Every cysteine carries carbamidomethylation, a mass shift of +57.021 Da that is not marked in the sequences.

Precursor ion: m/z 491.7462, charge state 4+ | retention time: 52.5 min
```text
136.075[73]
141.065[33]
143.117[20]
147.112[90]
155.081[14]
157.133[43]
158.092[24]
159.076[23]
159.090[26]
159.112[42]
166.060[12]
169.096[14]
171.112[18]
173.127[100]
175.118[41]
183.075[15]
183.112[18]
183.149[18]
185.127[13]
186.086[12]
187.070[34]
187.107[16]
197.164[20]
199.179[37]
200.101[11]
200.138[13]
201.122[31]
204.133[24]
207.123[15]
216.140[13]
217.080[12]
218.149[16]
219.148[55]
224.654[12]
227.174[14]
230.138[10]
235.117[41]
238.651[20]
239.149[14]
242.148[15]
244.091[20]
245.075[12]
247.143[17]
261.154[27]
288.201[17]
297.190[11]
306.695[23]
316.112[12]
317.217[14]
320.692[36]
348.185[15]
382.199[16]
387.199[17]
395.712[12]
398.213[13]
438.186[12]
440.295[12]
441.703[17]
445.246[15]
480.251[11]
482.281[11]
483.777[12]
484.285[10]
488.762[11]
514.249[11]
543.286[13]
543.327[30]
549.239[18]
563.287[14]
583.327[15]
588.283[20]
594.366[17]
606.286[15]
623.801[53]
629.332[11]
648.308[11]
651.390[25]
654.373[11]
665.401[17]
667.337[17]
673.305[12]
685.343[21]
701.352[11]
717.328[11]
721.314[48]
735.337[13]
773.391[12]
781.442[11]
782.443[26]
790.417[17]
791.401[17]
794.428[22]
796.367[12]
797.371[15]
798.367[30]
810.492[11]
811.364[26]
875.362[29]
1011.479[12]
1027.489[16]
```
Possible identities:
- KLPHAGGEVSLSDM[+15.9949]QHNK	90%
Modifications: oxidation on M14
Theoretical neutral mass: 1962.9582 Da
Error: -1.3 ppm
Intensity explained: 16%
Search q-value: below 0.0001
Taxon: Sparus aurata
Residues the ladder does not order: K1-H4, A5-E8, S12-D13, M14-Q15
Identified fragments:
147.112: y1+
230.138: b4-NH3++
238.651: b4++
261.154: y2+
387.199: b8-NH3++
395.712: b8++
398.213: y3+
438.186: y7++
445.246: b9++
480.251: b10-NH3++
488.762: b10++
673.305: y5+
773.391: b8-NH3+
790.417: b8+
811.364: y7-CH4SO+
875.362: y7+
1011.479: y9-CH4SO+

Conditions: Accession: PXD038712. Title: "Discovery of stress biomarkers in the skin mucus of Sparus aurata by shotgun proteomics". In terms of species, the sample is from Sparus aurata. Digestion enzyme: trypsin. The instrument was Q Exactive.